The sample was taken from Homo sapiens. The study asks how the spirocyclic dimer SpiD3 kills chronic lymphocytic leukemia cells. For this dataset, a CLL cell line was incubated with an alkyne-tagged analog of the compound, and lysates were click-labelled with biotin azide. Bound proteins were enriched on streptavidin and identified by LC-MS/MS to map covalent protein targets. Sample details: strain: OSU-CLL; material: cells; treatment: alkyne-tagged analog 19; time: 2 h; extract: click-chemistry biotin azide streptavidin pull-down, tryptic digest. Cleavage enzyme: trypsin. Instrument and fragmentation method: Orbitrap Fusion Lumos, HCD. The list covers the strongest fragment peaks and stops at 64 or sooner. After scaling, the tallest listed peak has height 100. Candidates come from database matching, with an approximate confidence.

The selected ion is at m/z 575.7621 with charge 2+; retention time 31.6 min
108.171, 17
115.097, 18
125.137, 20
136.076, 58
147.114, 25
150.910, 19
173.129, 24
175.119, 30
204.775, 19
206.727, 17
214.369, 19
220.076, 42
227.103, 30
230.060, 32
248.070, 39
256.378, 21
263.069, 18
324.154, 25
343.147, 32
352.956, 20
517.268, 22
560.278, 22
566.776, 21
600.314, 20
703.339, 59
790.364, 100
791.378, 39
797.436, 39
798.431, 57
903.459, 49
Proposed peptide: C[+57.0215]SLSGEDLNR (0.99)
Modifications: carbamidomethylation on C1; Theoretical neutral mass: 1149.5084 Da; Precursor error: +1.1 ppm; Share of listed intensity explained: 43%; Backbone bonds with an ion: 5 of 9; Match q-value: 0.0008; Neutral mass: 1149.510 Da; Stretches of unproven order: C1-S2, G5-E6, D7-N9
Ions assigned: y1 at 175.119; a2 at 220.076; b2-H2O at 230.060; b2 at 248.070; b3-H2O at 343.147; y4 at 517.268; y6 at 703.339; y7 at 790.364; y8 at 903.459